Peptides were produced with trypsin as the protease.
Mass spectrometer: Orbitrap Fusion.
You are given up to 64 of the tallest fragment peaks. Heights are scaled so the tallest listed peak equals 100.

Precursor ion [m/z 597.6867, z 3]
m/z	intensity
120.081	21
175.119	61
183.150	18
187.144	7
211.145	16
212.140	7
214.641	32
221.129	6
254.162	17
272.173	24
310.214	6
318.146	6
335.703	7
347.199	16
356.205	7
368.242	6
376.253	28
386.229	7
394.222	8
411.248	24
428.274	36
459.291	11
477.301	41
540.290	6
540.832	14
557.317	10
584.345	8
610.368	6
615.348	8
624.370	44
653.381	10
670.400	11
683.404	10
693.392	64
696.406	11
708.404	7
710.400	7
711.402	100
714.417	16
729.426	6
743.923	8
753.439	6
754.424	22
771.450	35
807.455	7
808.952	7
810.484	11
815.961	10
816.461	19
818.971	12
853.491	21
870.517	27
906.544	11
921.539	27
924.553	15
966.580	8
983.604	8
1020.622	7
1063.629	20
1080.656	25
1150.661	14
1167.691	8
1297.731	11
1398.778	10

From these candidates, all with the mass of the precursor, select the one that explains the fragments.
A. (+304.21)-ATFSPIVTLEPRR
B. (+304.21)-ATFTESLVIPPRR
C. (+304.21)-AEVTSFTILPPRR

Candidate A. b and y ions with a match: 20 for A, 9 for B and 5 for C.

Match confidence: firm, 99%
Assigned peaks: 120.081: imm F; 175.119: y1; 183.150: internal PI-CO; 211.145: internal PI; 214.641: y3²⁺; 254.162: internal PR; 310.214: internal PIV; 335.703: y5²⁺; 376.253: b1; 386.229: y6²⁺; 411.248: y3-NH3; 428.274: y3; 459.291: b2-H2O; 477.301: b2; 540.290: y4-NH3; 540.832: y9²⁺; 557.317: y4; 584.345: y10²⁺; 624.370: b3; 653.381: y5-NH3; 670.400: y5; 683.404: a4; 693.392: b4-H2O; 708.404: y12²⁺; 711.402: b4; 753.439: y6-H2O; 754.424: y6-NH3; 771.450: y6; 853.491: y7-NH3; 870.517: y7; 921.539: b6; 966.580: y8-NH3; 983.604: y8; 1063.629: y9-NH3; 1080.656: y9; 1150.661: y10-NH3; 1167.691: y10; 1297.731: y11-NH3; 1398.778: y12-NH3